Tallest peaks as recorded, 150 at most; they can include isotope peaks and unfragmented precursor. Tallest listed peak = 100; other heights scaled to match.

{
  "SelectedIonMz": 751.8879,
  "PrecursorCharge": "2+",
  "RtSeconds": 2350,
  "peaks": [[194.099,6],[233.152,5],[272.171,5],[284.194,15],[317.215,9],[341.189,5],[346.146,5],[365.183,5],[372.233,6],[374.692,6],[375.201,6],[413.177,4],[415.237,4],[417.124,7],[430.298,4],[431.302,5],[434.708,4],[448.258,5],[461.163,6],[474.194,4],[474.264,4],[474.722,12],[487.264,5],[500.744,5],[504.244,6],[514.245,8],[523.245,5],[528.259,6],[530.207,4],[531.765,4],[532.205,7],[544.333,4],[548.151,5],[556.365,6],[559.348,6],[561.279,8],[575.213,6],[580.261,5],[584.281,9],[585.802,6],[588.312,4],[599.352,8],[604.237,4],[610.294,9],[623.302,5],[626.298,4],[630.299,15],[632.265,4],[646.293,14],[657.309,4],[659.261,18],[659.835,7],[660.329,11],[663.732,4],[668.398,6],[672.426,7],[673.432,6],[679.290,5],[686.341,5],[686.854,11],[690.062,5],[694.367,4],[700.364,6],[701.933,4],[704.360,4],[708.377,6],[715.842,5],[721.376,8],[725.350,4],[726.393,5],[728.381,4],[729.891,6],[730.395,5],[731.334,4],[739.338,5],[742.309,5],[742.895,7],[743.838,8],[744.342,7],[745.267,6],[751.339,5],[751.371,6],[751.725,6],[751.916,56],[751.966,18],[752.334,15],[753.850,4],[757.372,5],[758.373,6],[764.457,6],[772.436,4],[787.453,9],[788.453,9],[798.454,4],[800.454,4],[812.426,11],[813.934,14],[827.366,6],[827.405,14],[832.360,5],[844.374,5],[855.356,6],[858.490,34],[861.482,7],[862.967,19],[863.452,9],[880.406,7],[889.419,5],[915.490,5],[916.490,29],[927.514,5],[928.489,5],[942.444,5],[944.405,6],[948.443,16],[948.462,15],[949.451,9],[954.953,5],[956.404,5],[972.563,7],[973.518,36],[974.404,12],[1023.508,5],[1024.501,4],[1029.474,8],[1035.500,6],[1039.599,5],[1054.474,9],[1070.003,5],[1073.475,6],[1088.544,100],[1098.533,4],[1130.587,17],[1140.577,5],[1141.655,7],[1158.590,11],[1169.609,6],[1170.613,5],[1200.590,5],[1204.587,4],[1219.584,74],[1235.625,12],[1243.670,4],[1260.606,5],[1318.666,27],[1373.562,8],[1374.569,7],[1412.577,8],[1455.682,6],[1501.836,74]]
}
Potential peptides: {"AIVMDDADLELAVK": 0.99}
Mods: none; Monoisotopic mass: 1501.7698 Da; Explained intensity: 27%; Bonds covered: 10 of 13; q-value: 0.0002; Protein match: Lactaldehyde dehydrogenase (aldA, P25553); Taxon: Escherichia coli; Measured neutral mass: 1501.761 Da; Cleavage: one end was not made by the enzyme; Residues the ladder does not order: A1-I2, A12-K14
Fragment matches: 284.194 = b3, 317.215 = y3, 415.237 = b4, 417.124 = int DDAD, 430.298 = y4, 487.264 = y9++, 559.348 = y5, 610.294 = y11++, 659.835 = y12++, 672.426 = y6, 673.432 = y6 isotope, 742.895 = precursor-H2O++, 787.453 = y7, 858.490 = y8, 973.518 = y9, 1073.475 = b10, 1088.544 = y10, 1219.584 = y11, 1318.666 = y12

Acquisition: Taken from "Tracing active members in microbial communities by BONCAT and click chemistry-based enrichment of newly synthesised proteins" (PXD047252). Organisms in this study: Saccharomyces cerevisiae and Escherichia coli str. K-12 substr. W3110. The study develops a workflow to enrich newly synthesised proteins labelled by BONCAT (azidohomoalanine) using click chemistry and streptavidin affinity capture for metaproteomics. It was tested on a mixture of AHA-labelled E. coli shifted from glucose to lactose and unlabelled yeast. It was then applied to a laboratory biogas reactor community shifted from glucose to ethanol. Experimental condition: extract: newly synthesised protein eluate (amino acid-blocked streptavidin beads). Proteins were proteolysed with trypsin. The spectra were recorded on Bruker Daltonics timsTOF series.